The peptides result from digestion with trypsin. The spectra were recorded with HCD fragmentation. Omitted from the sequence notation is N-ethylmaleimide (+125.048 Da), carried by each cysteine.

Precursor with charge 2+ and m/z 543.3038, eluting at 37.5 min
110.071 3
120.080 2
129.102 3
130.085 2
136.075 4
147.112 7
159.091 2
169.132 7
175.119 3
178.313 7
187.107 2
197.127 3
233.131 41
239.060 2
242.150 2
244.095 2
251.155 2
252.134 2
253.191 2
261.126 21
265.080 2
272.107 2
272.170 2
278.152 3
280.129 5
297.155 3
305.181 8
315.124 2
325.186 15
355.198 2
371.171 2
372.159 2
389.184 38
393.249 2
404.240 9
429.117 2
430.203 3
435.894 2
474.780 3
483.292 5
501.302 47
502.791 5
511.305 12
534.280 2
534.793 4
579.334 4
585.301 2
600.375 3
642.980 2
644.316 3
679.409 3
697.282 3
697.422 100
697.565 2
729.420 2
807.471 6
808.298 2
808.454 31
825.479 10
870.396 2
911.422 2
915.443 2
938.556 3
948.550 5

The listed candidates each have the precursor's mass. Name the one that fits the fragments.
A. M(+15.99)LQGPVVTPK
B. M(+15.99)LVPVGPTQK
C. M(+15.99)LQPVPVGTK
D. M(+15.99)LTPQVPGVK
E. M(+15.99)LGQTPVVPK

C
Ion matches (b and y): 6 for A, 4 for B, 11 for C, 4 for D and 5 for E.

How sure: 99%
Matched peaks:
ion	m/z
y(1)	147.11
y(3)	305.18
y(5)	501.30
y(5)(2+)	251.16
y(6)	600.38
y(7)	697.42
y(8)	825.48
y(9)	938.56
b(2)	261.13
b(3)	389.18
b(5)	585.30
y(1)-H2O	129.10
y(1)-NH3	130.09
y(5)-H2O	483.29
y(5)-H2O(2+)	242.15
y(7)-H2O	679.41
y(8)-H2O	807.47
y(8)-NH3	808.45
y(8)-H2O(2+)	404.24
b(2)-CH4SO	197.13
b(3)-CH4SO	325.19
b(3)-H2O	371.17
b(3)-NH3	372.16
a(2)	233.13
precursor-CH4SO(2+)	511.31
precursor-NH3(2+)	534.79
int(PVGT)	355.20
int(PVPV)	393.25